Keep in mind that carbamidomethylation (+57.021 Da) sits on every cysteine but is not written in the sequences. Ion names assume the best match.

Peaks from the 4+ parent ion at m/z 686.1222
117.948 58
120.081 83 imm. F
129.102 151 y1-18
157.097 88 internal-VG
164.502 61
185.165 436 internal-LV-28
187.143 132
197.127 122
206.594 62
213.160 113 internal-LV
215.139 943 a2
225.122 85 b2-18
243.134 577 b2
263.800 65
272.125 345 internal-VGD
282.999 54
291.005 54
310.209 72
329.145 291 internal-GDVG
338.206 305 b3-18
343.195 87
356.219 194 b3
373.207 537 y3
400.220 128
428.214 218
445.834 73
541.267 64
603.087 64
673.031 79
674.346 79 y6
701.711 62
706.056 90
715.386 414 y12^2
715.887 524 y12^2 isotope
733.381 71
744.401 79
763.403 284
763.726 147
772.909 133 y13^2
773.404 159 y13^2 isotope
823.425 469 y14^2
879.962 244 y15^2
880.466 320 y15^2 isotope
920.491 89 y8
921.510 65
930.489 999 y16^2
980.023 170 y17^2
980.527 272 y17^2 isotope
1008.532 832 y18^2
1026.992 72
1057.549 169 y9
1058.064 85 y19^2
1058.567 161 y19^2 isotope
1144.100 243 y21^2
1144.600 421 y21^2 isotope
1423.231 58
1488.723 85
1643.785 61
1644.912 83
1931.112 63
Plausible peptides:
1) EILVGDVGVTITDPFKHFVGMLPEK (prob. 0.99)
Modifications: none
Chemical formula: C127H201N29O36S
Theoretical neutral mass: 2740.4510 Da
Precursor error: +3.2 ppm
Protein's organism: Homo sapiens
Residues whose order the peaks leave open: E1-I2, G5-D6, P14-K16, F18-V19, G20-L22, P23-K25

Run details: This one is from Homo sapiens. Digestion of the proteins employed trypsin. Fragment ions were generated by HCD.